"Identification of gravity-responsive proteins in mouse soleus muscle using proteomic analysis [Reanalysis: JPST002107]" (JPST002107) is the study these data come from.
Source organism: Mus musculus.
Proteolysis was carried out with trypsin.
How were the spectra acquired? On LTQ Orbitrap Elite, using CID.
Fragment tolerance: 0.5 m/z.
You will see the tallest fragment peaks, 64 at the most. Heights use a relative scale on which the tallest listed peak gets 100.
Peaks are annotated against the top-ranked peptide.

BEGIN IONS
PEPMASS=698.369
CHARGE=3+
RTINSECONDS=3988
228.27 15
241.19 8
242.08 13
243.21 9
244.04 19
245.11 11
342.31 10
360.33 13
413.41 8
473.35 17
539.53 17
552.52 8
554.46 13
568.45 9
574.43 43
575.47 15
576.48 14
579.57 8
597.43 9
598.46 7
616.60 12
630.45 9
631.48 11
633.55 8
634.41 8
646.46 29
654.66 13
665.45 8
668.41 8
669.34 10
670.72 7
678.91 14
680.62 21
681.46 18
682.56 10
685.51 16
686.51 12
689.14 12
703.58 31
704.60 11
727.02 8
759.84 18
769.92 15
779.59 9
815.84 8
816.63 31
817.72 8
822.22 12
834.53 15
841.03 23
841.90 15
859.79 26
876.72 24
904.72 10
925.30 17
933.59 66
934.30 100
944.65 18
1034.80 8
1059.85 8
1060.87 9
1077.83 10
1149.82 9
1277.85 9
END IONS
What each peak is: 360.33 (y2 +K[Carbamidomethyl]R) | 473.35 (y3 +L) | 574.43 (y4 +T) | 703.58 (y5 +E) | 816.63 (y6 +L) | 944.65 (y7 +Q) | 841.03 (y13^2+) | 876.72 (y14^2+ +A) | 933.59 (y15^2+ +N) | 228.27 (b2 +VK) | 342.31 (b3 +N) | 413.41 (b4 +A) | 834.53 (b7 +YEE) | 1034.80 (b9 +SL) | 1277.85 (b11 +DQ) | 685.51 (y5-18) | 630.45 (y10^2+ or b11-18^2+) | 704.60 (y5 iso1) | 817.72 (y6 iso1)
Likeliest peptide: VKNAYEESLDQLETLK[Carbamidomethyl]R
Certainty: fair
Close rivals: none